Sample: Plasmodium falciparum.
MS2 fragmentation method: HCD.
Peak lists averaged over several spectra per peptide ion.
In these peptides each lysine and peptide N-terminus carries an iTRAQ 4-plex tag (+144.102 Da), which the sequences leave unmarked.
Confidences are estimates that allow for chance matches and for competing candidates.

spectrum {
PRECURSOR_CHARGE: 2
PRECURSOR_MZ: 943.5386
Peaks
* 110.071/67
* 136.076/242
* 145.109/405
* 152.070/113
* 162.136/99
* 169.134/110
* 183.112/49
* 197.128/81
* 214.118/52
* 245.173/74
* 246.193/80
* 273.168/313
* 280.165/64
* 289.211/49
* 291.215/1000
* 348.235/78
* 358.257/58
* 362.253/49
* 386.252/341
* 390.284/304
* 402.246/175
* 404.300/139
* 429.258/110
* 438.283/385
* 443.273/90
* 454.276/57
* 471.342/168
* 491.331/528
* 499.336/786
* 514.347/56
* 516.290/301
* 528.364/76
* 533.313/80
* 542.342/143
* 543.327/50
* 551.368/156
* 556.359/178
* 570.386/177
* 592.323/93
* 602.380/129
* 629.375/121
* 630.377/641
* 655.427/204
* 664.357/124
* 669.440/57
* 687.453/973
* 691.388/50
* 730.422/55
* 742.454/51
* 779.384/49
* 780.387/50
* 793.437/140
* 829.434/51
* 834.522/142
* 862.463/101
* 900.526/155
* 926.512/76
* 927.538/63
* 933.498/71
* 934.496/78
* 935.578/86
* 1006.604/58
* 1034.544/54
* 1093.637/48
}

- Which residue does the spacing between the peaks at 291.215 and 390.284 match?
  With a residue mass of 99.068, valine (V) matches the gap of 99.069.

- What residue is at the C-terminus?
  Lysine, i.e. K.

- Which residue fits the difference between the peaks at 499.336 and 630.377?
  The observed gap, 131.041, agrees with the residue mass of methionine (M), 131.040.

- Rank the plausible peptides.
  QILMYSATFPVTVK (99%)

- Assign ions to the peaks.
  136.076 [Imm-Y], 145.109 [tag ion], 169.134 [PV-CO internal], 197.128 [PV internal], 245.173 [a1], 273.168 [b1], 291.215 [y1], 358.257 [a2], 386.252 [b2], 390.284 [y2], 471.342 [a3], 491.331 [y3], 499.336 [b3], 602.380 [a4], 630.377 [b4], 669.440 [y5-H2O], 687.453 [y5], 793.437 [b5], 834.522 [y6], 862.463 [b6-H2O], 933.498 [b7-H2O], 934.496 [b7-H2O+i], 1006.604 [y8], 1034.544 [b8-H2O], 1093.637 [y9]

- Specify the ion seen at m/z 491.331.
  m/z 491.331 corresponds to y3, i.e. the last 3 residues (TVK), charge 1+.

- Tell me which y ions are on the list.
  y1, y2, y3, y5, y6, y8 and y9.